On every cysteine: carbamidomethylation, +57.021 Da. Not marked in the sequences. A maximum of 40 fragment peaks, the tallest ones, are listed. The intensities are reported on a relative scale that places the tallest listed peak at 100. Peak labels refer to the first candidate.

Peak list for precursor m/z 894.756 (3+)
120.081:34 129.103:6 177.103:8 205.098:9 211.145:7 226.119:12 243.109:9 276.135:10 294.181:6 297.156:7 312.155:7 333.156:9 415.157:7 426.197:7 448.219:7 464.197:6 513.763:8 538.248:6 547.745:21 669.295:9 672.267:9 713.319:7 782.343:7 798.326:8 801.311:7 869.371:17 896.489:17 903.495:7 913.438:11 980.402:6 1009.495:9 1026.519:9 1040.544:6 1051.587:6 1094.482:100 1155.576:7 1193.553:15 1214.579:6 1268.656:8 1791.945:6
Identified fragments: 294.181 y2, 538.248 y4, 669.295 y5, 798.326 y6, 869.371 y7, 1094.482 y9, 547.745 y9 2+, 1193.553 y10, 243.109 b2, 415.157 b4, 713.319 b7, 913.438 b9, 1026.519 b10, 1214.579 b12, 129.103 y1-H2O, 980.402 y8-NH3, 782.343 b8-H2O, 1009.495 b10-NH3, 177.103 internal GF-CO, 205.098 internal GF, 226.119 internal PQ, 276.135 internal FQ, 297.156 internal PQA, 333.156 internal GFQ, 426.197 internal PQAE, 464.197 internal MGFQ, 672.267 internal PQAEMD, 120.081 imm F
Best match: NQGDINASLLMGFQVPQAEMDEFK - almost certain, 99%
Modified residues: none
Chemical formula: C116H180N30O39S2
Share of listed intensity explained: 80%
Precursor neutral mass: 2681.246 Da
Stretches of unproven order: N1-Q2, G3-D4, I5-A7, S8-L9, M11-G12, F13-Q14, P16-Q17, D21-E22, F23-K24
Probably co-isolated: DAMNNLGSDSDKINPLVPVDLVIDHSVQVDVTR/4 at m/z 894.71, with 903.495 y8, 1040.544 y9, 1155.576 y10, 1268.656 y11

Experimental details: Source organism: Solanum lycopersicum. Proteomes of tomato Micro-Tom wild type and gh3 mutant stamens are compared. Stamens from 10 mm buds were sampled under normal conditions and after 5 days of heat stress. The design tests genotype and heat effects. Stamens ground, lysed in SDT buffer, FASP tryptic digestion, nano-UPLC coupled to Q Exactive Plus orbitrap mass spectrometer. The sample: strain: Micro-Tom; material: stamens from 10 mm floral buds. Enzyme: trypsin.